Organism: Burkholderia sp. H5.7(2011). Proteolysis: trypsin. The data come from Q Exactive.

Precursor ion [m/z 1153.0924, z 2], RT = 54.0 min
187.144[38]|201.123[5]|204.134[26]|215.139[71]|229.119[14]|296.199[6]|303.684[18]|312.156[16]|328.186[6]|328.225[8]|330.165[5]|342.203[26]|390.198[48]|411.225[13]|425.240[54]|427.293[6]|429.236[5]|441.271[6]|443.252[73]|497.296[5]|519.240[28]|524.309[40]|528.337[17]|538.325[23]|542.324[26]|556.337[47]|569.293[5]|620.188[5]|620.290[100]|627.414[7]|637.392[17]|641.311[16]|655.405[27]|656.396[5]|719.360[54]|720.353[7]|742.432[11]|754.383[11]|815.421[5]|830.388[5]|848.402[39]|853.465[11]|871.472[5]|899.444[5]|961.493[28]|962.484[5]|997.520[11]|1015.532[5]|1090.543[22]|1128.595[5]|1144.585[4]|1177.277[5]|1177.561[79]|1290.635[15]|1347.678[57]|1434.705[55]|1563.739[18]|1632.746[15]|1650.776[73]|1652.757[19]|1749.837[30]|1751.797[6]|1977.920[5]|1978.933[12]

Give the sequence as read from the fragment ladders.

With m/z 1153.0924 and charge 2+, the precursor has a neutral mass of 2304.170 Da.

For the y series, read from the C-terminus and start from water plus a proton (19.018):
y2 204.134: +185.116 = possibly G + K
y? 390.198: +186.064 = possibly W, or A + D, or E + G
y? 519.240: +129.042 = E
y? 620.290: +101.050 = T
y? 719.360: +99.070 = V
y? 848.402: +129.042 = E
y? 961.493: +113.091 = L/I
y? 1090.543: +129.050 = E
y? 1177.561: +87.018 = S
y? 1290.635: +113.074 = L/I
y? 1434.705: +144.070 = possibly G + S
y? 1563.739: +129.034 = E
y? 1650.776: +87.037 = S
y? 1749.837: +99.061 = V
Spacing between the final y ion and MH+: 555.34 = an unresolved gap

b ladder from the N-terminus, baseline proton = 1.007:
b2 215.139: +214.132 = possibly L/I + T
b3 328.225: +113.086 = L/I
b4 443.252: +115.027 = D
b5 556.337: +113.085 = L/I
b6 655.405: +99.068 = V
b7 742.432: +87.027 = S
b8 871.472: +129.040 = E
b10 1015.532: +144.060 = possibly G + S

So far the sequence reads [214.132 Da]LDLVSE[144.060 Da]LSELEVTE[186.064 Da][185.116 Da], with masses in place of the unread parts. Each L may be isoleucine.

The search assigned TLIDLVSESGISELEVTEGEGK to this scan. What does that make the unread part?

- TL: calculated 214.132, observed 214.132
- SG: calculated 144.053, observed 144.060
- GE: calculated 186.064, observed 186.064
- GK: calculated 185.116, observed 185.116
Total: 2304.158 Da calculated, 2304.170 Da from the precursor.

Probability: 0.99
Identified fragments:
y6+	620.290
y11+	1177.561
y16+	1650.776
b4+	443.252
b2+	215.139
y13+	1347.678
y14+	1434.705
y7+	719.360
b4-H2O+	425.240
y4+	390.198
b5+	556.337
y8+	848.402
a2+	187.144
y17+	1749.837
y5+	519.240
y9+	961.493
b6+	655.405
y2+	204.134
int. LID	342.203
b5-H2O+	538.325
y10+	1090.543
y15+	1563.739
a5+	528.337
b6-H2O+	637.392
int. ISE-H2O	312.156
y16-H2O+	1632.746
y12+	1290.635
int. ID	229.119
y19+ iso1	1978.933
b8-H2O+	853.465
b10-H2O+	997.520
b7+	742.432
b3+	328.225
int. DLV	328.186
int. IDLV	441.271
y19+	1977.920
b8+	871.472
int. ISE	330.165
int. IS	201.123
b11+	1128.595
int. LVSE	429.236
y8-H2O+	830.388
b10+	1015.532
prec-NH3++	1144.585